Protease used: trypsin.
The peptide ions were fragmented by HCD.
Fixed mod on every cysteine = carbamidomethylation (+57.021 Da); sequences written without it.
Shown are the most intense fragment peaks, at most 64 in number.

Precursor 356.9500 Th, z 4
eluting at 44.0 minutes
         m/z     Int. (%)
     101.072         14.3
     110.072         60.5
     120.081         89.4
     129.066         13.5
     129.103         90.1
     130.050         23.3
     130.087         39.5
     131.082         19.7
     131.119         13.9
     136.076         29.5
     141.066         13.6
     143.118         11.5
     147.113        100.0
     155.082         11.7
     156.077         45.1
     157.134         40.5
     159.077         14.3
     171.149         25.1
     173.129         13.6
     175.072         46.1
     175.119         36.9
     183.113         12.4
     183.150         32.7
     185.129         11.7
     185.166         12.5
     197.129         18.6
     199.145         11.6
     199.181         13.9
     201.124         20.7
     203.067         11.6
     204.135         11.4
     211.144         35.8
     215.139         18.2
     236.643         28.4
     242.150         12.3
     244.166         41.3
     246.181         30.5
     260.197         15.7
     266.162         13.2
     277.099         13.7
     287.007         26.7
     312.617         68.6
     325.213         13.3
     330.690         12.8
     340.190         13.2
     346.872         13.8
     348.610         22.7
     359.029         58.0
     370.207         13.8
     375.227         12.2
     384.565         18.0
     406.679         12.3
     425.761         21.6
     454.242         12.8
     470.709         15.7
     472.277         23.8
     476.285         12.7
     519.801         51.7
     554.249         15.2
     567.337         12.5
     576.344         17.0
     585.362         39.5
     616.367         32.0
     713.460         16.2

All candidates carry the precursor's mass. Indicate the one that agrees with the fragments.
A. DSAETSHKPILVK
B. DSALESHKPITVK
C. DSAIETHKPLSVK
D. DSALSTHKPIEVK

Answer: D
Per candidate, the matched b and y ions number 5 for A, 7 for B, 7 for C and 12 for D.

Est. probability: 0.98
What each peak is: 147.113 -> y1; 129.103 -> y1-H2O; 110.072 -> H immonium; 519.801 -> y9++; 175.072 -> a2; 130.087 -> y1-NH3; 585.362 -> y5; 246.181 -> y2; 425.761 -> y7++; 384.565 -> y10+++; 576.344 -> y10++; 713.460 -> y6; 346.872 -> y9+++; 454.242 -> internal-STHK; 476.285 -> y8++; 567.337 -> y10-H2O++; 375.227 -> y3; 203.067 -> b2